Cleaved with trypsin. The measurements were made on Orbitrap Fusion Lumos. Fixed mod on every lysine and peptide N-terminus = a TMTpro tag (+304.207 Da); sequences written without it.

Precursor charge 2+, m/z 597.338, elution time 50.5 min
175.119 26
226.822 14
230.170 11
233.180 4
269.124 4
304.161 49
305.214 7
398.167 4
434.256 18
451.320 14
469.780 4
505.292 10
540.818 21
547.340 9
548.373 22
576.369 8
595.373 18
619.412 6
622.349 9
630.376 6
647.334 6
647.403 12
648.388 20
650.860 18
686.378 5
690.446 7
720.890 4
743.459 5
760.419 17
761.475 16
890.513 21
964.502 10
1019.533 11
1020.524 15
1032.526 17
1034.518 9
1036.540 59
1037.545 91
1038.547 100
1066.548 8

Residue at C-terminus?
It is arginine (R).

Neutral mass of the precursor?
By the relation M = (m/z − 1.00728) × 2, M is 1192.661 Da.

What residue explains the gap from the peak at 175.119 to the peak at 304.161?
Gap of 129.042 observed, consistent with residue mass 129.043 for glutamate (E).

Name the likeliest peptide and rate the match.
1. EITLEER [0.99]

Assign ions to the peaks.
175.119 y(1)
304.161 y(2)
647.334 y(5)
760.419 y(6)
434.256 b(1)
547.340 b(2)
648.388 b(3)
761.475 b(4)
890.513 b(5)
630.376 b(3)-18
743.459 b(4)-18
305.214 intact tag

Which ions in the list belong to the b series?
b1, b2, b3, b4 and b5.

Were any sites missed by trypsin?
No missed cleavages.